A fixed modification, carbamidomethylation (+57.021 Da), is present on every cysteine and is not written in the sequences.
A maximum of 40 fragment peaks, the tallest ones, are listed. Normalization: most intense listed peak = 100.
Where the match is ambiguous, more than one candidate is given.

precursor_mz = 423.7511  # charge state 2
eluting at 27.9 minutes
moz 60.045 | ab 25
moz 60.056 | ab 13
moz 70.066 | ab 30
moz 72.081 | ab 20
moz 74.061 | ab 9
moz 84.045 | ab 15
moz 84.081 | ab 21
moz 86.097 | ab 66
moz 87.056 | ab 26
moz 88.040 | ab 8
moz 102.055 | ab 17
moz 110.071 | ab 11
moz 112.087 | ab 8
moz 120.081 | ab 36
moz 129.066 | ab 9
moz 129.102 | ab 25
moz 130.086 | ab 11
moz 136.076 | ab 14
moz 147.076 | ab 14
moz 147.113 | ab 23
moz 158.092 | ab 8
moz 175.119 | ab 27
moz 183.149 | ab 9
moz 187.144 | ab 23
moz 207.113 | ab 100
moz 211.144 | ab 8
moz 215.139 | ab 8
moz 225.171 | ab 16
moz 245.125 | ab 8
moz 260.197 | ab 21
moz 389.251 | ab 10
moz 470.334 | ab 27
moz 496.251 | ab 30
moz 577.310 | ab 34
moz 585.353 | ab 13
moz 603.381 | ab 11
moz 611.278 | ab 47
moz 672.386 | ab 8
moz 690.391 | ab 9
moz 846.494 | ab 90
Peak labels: 175.119 y1 | 577.310 y5 | 690.391 y6 | 585.353 b5 | 672.386 b6 | 158.092 y1-NH3 | 245.125 y2-NH3 | 846.494 prec | 60.045 imm. S | 70.066 imm. P | 86.097 imm. L/I | 112.087 imm. R-NH3 | 120.081 imm. F
What it could be:
1) RIPAFSR, probability 0.99
Modifications: none
Calculated mass: 845.4872 Da
Mass error: +0.6 ppm
Bond coverage: 4 of 6
Protein match: Proteasome assembly chaperone 1 (A0A3Q0KR33)
Protein positions: 7-13
Organism: Schistosoma mansoni

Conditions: The material is from Schistosoma mansoni. The study maps the proteins of the esophagus and gut of adult Schistosoma mansoni to find vaccine candidates targeted by protective immunity. Dissected esophageal fragments and male heads were compared by shotgun proteomics with the posterior third of the male body, used as a reference proteome for relative quantification. The enzyme used for digestion was trypsin.